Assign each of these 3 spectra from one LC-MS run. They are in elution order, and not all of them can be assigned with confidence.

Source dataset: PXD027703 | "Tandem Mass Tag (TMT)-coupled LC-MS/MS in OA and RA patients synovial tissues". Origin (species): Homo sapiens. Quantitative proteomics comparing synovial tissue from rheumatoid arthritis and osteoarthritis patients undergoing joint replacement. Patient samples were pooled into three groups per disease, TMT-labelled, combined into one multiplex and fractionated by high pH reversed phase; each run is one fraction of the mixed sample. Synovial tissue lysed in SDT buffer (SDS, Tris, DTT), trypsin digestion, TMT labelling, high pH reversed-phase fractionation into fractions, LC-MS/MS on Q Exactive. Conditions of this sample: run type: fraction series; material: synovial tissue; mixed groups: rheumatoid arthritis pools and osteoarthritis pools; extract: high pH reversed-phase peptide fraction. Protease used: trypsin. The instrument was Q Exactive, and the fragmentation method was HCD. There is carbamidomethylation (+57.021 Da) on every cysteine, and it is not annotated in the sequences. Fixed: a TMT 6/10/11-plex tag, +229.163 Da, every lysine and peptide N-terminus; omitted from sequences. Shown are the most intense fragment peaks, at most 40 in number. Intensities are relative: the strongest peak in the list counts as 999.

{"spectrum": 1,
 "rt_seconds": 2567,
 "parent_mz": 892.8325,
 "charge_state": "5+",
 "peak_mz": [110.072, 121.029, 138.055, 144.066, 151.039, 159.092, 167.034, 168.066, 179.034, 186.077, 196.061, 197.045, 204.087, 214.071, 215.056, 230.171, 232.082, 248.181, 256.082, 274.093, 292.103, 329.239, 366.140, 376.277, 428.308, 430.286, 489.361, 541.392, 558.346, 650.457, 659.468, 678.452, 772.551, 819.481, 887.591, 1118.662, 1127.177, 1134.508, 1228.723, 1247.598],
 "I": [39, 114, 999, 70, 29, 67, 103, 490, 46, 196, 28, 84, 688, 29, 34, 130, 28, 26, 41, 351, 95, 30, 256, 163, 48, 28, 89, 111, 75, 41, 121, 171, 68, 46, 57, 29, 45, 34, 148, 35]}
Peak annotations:
m/z 376.277: y1 +K
m/z 489.361: y2 +I
m/z 659.468: y4 +GL
m/z 772.551: y5 +I
m/z 329.239: b1 +V
m/z 428.308: b2 +V
m/z 541.392: b3 +L
m/z 678.452: b4 +H
m/z 650.457: a4
m/z 138.055: HexNAc fragment oxonium
m/z 144.066: HexNAc fragment oxonium
m/z 168.066: HexNAc-2H2O oxonium
m/z 186.077: HexNAc-H2O oxonium
m/z 204.087: HexNAc oxonium
m/z 274.093: NeuAc-H2O oxonium
m/z 292.103: NeuAc oxonium
m/z 366.140: HexHexNAc oxonium
m/z 819.481: Y1^3
m/z 1127.177: Y0^2
m/z 1228.723: Y1^2
m/z 110.072: H immonium
m/z 230.171: cleaved tag
Possible sequences:
#1 VVLHPN[+2204.7724]YSQVDIGLIK at M+2, strong
Backbone bonds with an ion: 8 of 15
Neutral mass: 4459.126 Da (M+2 peak)

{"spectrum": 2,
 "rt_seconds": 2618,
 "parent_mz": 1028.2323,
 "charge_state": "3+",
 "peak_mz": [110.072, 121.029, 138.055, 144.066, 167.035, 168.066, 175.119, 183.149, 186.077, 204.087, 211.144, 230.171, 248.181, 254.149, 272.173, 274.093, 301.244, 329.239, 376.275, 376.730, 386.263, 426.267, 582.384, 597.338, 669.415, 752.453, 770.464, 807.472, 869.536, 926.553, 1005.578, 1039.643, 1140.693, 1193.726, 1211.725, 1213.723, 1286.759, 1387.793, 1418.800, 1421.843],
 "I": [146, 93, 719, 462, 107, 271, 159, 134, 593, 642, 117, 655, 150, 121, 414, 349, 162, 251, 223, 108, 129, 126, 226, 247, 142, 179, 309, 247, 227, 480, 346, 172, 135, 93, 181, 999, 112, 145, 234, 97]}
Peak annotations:
m/z 175.119: y1 +R
m/z 272.173: y2 +P
m/z 597.338: y5 +PVE
m/z 807.472: y7 +PL
m/z 1005.578: y9 +PT
m/z 1286.759: y12 +APL
m/z 1387.793: y13 +T
m/z 329.239: b1 +V
m/z 386.263: b2 +G
m/z 582.384: b4 +PV
m/z 669.415: b5 +S
m/z 770.464: b6 +T
m/z 869.536: b7 +V
m/z 926.553: b8 +G
m/z 1039.643: b9 +I
m/z 1140.693: b10 +T
m/z 1211.725: b11 +A
m/z 752.453: b6-H2O
m/z 1193.726: b11-H2O
m/z 301.244: a1
m/z 138.055: HexNAc fragment oxonium
m/z 144.066: HexNAc fragment oxonium
m/z 168.066: HexNAc-2H2O oxonium
m/z 186.077: HexNAc-H2O oxonium
m/z 204.087: HexNAc oxonium
m/z 274.093: NeuAc-H2O oxonium
m/z 1213.723: Y0^2
m/z 183.149: int. PL-CO
m/z 211.144: int. PL
m/z 254.149: int. GPV
m/z 230.171: cleaved tag
Possible sequences:
#1 VGPVSTVGITAPLPTPLPVEPR with O-linked sugar of composition HexNAc1Hex1NeuAc1 (+656.228 Da) (unlocalised), strong
Neutral mass: 3081.675 Da

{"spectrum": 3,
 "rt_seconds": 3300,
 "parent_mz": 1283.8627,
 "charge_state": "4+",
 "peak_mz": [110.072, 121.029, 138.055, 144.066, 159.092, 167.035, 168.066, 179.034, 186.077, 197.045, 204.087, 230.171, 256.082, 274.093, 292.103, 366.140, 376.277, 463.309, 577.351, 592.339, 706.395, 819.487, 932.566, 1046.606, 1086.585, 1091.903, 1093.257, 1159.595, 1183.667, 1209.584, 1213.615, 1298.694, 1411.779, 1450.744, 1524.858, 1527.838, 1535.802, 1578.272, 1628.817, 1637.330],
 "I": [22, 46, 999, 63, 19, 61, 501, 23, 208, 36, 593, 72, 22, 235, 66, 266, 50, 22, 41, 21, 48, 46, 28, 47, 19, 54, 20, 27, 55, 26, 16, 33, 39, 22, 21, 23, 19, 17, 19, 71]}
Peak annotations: none made
Possible sequences: not identified
Neutral mass: 5131.422 Da